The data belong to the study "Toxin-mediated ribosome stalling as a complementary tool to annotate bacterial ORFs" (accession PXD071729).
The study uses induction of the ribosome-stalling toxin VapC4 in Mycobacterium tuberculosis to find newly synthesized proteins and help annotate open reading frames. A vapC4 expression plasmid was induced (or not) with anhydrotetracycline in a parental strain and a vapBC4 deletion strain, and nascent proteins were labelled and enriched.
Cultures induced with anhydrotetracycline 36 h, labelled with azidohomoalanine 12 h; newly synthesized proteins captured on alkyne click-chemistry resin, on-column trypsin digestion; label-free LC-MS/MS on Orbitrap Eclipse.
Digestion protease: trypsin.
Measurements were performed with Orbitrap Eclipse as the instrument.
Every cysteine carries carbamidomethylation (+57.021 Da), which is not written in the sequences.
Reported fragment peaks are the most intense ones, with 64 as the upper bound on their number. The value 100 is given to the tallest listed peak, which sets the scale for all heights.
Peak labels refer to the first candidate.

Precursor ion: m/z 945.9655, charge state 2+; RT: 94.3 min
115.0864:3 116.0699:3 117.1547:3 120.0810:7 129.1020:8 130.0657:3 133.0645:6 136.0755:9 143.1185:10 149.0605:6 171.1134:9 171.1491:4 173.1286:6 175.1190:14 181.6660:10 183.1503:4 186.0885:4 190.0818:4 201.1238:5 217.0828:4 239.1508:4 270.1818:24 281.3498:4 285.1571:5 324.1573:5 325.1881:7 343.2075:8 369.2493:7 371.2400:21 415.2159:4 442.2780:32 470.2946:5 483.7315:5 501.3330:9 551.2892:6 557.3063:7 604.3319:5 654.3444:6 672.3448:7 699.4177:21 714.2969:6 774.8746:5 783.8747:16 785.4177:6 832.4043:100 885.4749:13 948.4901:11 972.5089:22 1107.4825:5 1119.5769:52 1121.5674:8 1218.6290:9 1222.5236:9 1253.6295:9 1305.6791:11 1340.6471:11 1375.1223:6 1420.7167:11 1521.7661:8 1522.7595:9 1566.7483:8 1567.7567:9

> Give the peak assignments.
y1 +R (175.12) | y3 +PA (343.21) | y4 +V (442.28) | y5 +D (557.31) | y7 +LD (785.42) | y8 +Y (948.49) | y11 +GFT (1253.63) | y12 +S (1340.65) | y14 +PE (1566.75) | y14^2+ (783.87) | y15^2+ +P (832.40) | b4 (325.19) | b6 +PE (551.29) | y14-H2O^2+ (774.87) | PPE internal (324.16) | imm(F) (120.08) | imm(Y) (136.08) | y14 13C (1567.76)

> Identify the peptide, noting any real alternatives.
GGLPPESGFTYLDDVPAR - 0.99
Looks chimeric with: AVVVTDSVFSADGSLAPVR (2+), giving b2 (171.11) | b3 (270.18) | b4 (369.25) | y3 (371.24) | y7 (699.42) | y10 (972.51) | y11 (1119.58) | y13 (1305.68) | y14 (1420.72) | y15 (1521.77)